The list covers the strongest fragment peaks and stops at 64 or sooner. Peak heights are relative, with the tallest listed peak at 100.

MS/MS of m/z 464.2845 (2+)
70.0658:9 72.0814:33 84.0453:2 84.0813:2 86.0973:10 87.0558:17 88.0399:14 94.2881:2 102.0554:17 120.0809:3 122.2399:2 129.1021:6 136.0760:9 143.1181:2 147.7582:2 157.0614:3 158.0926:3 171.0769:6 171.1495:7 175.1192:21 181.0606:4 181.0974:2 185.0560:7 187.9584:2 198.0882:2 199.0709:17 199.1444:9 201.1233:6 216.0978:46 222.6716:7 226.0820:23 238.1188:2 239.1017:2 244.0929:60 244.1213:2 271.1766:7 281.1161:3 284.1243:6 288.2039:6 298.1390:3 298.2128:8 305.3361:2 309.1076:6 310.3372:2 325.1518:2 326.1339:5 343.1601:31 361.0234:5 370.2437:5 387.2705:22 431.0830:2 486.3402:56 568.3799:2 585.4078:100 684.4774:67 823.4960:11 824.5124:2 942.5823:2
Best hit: NEVVVVLR (confidence 0.99)
Mods: none
Chemical formula: C41H74N12O12
Calculated mass: 926.5549 Da
Bond coverage: 6 of 7
Protein's organism: Verticillium dahliae
Observed mass: 926.554 Da
Interpreted peaks:
- 175.1192: y1
- 288.2039: y2
- 387.2705: y3
- 486.3402: y4
- 585.4078: y5
- 684.4774: y6
- 244.0929: b2
- 343.1601: b3
- 158.0926: y1-NH3
- 271.1766: y2-NH3
- 370.2437: y3-NH3
- 568.3799: y5-NH3
- 226.0820: b2-H2O
- 325.1518: b3-H2O
- 326.1339: b3-NH3
- 87.0558: a1
- 216.0978: a2
- 171.1495: int(VV-CO)
- 199.1444: int(VV)
- 298.2128: int(VVV)
- 72.0814: imm(V)
- 84.0453: imm(E-H2O)
- 86.0973: imm(L/I)
- 102.0554: imm(E)

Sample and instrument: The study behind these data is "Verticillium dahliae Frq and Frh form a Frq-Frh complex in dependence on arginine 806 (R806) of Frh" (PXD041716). The sample originates from Verticillium dahliae JR2. Sample details: strain: JR2; material: mycelium; medium: simulated xylem medium; time: 2 days; extract: GFP pull-down eluate. enzyme=trypsin. Analysis was carried out on Q Exactive HF. Charge deconvolution was applied to those fragments whose charge was readable.